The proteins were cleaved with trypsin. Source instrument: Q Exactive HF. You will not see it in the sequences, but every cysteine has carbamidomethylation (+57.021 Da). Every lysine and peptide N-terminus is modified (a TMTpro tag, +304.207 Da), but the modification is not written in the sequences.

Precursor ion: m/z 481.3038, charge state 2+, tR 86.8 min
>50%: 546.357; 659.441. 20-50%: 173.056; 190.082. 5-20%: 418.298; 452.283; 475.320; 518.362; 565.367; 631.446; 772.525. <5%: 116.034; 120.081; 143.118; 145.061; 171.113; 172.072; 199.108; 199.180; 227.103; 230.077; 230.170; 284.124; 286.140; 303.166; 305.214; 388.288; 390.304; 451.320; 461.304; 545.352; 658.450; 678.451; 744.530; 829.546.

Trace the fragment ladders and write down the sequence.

At charge 2+, a precursor m/z of 481.3038 gives a neutral mass of 960.593 Da.

Take a proton (1.007) as the start and read the b series from the N-terminus:
b1 418.298: +417.291 = L/I with the terminal +304.21
b2 475.320: +57.022 = G
b3 546.357: +71.037 = A
b4 659.441: +113.084 = L/I
b5 772.525: +113.084 = L/I
b6 829.546: +57.021 = G
MH+ less water exceeds the last b ion by 114.04, corresponding to N

For the matched peptide, LGAILGN, the calculated mass is 960.593 Da. These steps cannot tell L from I.

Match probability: 95%
Peaks accounted for: 190.08 y2; 303.17 y3; 418.30 b1; 475.32 b2; 546.36 b3; 659.44 b4; 772.53 b5; 829.55 b6; 116.03 y1-NH3; 172.07 y2-H2O; 173.06 y2-NH3; 286.14 y3-NH3; 390.30 a1; 518.36 a3; 631.45 a4; 744.53 a5; 143.12 internal LG-CO; 171.11 internal LG; 305.21 whole tag